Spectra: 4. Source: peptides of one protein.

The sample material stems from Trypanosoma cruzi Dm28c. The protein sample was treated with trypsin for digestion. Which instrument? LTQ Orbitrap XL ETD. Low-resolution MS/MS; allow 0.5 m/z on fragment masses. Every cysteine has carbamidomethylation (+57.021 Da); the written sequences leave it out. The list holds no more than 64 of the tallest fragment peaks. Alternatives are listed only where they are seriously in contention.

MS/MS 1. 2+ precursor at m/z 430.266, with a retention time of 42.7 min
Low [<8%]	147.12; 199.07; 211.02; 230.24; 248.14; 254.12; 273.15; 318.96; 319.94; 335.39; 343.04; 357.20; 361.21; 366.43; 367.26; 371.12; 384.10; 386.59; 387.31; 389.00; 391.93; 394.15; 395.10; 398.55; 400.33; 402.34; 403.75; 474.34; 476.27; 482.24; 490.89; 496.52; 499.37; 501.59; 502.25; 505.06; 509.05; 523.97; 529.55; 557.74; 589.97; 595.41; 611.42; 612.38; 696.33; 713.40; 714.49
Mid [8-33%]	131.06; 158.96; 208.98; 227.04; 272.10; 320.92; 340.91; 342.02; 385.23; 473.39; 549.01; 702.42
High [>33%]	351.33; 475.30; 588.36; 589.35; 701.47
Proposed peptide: SALINLTK
Probability: 99%
Ion assignments: 131.06 = a2, 147.12 = y1, 158.96 = b2, 248.14 = y2, 254.12 = b3-18, 272.10 = b3, 351.33 = y6(2+), 357.20 = a4, 361.21 = y3, 385.23 = b4, 475.30 = y4, 476.27 = y4 isotope, 482.24 = b5-17, 499.37 = b5, 588.36 = y5, 612.38 = b6, 696.33 = b7-17, 701.47 = y6, 702.42 = y6 isotope, 713.40 = b7, 714.49 = b7 isotope

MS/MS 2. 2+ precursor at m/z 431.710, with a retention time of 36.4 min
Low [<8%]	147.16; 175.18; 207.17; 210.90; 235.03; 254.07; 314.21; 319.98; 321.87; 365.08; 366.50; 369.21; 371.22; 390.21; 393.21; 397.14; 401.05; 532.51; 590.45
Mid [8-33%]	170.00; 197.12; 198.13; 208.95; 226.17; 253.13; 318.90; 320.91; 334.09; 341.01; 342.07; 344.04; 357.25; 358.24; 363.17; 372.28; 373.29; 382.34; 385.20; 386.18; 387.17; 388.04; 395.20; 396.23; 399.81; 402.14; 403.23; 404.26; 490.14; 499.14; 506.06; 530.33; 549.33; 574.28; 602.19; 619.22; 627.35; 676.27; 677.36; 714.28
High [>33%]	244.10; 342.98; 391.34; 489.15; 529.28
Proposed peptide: WM[+15.9949]GDIPK
Probability: 99%
Ion assignments: 147.16 = y1, 226.17 = y2-18, 244.10 = y2, 334.09 = b2, 357.25 = y3, 363.17 = a3, 506.06 = b4, 529.28 = y5, 530.33 = y5 isotope, 619.22 = b5, 676.27 = y6, 677.36 = y6 isotope

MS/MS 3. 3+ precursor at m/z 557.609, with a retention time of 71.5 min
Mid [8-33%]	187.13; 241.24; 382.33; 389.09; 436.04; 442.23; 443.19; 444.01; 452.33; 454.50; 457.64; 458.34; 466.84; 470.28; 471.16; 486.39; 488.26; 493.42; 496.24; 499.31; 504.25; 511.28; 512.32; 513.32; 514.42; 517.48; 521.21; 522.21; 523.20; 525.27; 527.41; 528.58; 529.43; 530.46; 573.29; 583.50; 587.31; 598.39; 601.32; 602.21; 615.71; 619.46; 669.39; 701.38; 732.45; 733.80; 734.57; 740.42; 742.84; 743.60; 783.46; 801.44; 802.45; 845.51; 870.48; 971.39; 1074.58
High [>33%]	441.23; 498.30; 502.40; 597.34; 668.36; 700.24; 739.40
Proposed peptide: DASDVLVTMAAVGYMK
Probability: 99%
Ion assignments: 187.13 = b2, 389.09 = b4, 436.04 = y8(2+), 441.23 = y3, 442.23 = y3 isotope, 457.64 = b9-18(2+), 466.84 = b9(2+), 486.39 = y9(2+), 488.26 = b5, 493.42 = b10-18(2+), 498.30 = y4, 499.31 = y4 isotope, 502.40 = b10(2+), 573.29 = a6, 587.31 = b12(2+), 597.34 = y5, 598.39 = y5 isotope, 601.32 = b6, 602.21 = b6 isotope, 668.36 = y6, 669.39 = y6 isotope, 700.24 = b7, 701.38 = b7 isotope, 739.40 = y7, 740.42 = y7 isotope, 742.84 = y14(2+), 783.46 = b8-18, 801.44 = b8, 802.45 = b8 isotope, 870.48 = y8, 1074.58 = b11

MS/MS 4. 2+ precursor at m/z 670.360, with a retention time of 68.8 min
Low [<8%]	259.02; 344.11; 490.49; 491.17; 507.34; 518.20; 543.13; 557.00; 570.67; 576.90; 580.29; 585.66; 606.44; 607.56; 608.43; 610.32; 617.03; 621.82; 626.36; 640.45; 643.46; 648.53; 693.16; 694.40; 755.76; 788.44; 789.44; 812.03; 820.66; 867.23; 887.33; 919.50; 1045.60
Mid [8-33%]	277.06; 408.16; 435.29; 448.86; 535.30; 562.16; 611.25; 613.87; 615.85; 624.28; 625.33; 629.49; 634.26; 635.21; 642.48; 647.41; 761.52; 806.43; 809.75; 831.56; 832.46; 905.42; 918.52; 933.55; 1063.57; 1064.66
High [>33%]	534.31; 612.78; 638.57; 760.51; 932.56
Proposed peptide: M[+15.9949]EMTALIVFLR
Probability: 99%
Ion assignments: 259.02 = b2-18, 277.06 = b2, 408.16 = b3, 435.29 = y3, 491.17 = b4-18, 534.31 = y4, 535.30 = y4 isotope, 562.16 = b5-18, 580.29 = b5, 647.41 = y5, 648.53 = y5 isotope, 693.16 = b6, 760.51 = y6, 761.52 = y6 isotope, 788.44 = b7-18, 806.43 = b7, 831.56 = y7, 832.46 = y7 isotope, 887.33 = b8-18, 905.42 = b8, 932.56 = y8, 933.55 = y8 isotope, 1045.60 = y9-18, 1063.57 = y9, 1064.66 = y9 isotope

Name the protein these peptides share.
Glycosomal membrane protein (TCDM_14211, V5BEE7).

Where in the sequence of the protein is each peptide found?
WMGDIPK (63-69), MEMTALIVFLR (83-93), SALINLTK (165-172), DASDVLVTMAAVGYMK (173-188).

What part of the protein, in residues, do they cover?
19% of the protein: 42 of 218 residues.